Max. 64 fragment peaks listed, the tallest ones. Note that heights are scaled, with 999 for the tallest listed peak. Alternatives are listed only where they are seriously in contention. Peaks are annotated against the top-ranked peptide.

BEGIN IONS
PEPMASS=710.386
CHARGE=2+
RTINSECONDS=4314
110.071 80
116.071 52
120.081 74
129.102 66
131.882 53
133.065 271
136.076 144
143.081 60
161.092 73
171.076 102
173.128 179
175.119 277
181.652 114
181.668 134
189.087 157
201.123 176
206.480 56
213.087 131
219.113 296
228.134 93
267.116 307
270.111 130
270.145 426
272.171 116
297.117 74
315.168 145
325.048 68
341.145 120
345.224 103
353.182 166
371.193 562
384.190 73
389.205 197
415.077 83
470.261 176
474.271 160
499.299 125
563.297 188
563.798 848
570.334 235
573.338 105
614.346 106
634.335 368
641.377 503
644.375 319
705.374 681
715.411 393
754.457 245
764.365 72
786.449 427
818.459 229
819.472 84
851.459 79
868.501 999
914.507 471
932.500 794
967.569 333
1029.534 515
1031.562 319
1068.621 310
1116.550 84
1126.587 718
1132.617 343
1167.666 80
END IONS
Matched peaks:
175.12 → y1
345.22 → y3
563.30 → y5
634.34 → y6
705.37 → y7
818.46 → y8
932.50 → y9
1031.56 → y10
1132.62 → y11
189.09 → b2
389.21 → b4
499.30 → y5-CH4SO
570.33 → y6-CH4SO
641.38 → y7-CH4SO
754.46 → y8-CH4SO
868.50 → y9-CH4SO
967.57 → y10-CH4SO
1068.62 → y11-CH4SO
171.08 → b2-H2O
270.15 → b3-H2O
371.19 → b4-H2O
470.26 → b5-H2O
161.09 → a2
315.17 → internal-TVN
Call: STVTVNLAAAM(+15.99)AVR
Estimated probability: 99%
Runners-up: none found
PTMs: oxidation on M11 | Elemental formula: C59H106N18O20S | Explained intensity: 51% | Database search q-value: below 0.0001 | From protein: Iron-sulfur cluster carrier protein (mrp, P9WJN7) | Species: Mycobacterium tuberculosis | Precursor neutral mass: 1418.757 Da | Order not fixed by the main ion series: S1-T2, A10-M11, A12-V13

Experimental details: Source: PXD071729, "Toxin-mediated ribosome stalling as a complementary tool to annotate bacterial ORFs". Species sampled: Mycobacterium tuberculosis H37Rv. The digesting enzyme was trypsin. The mass spectrometer was Orbitrap Eclipse.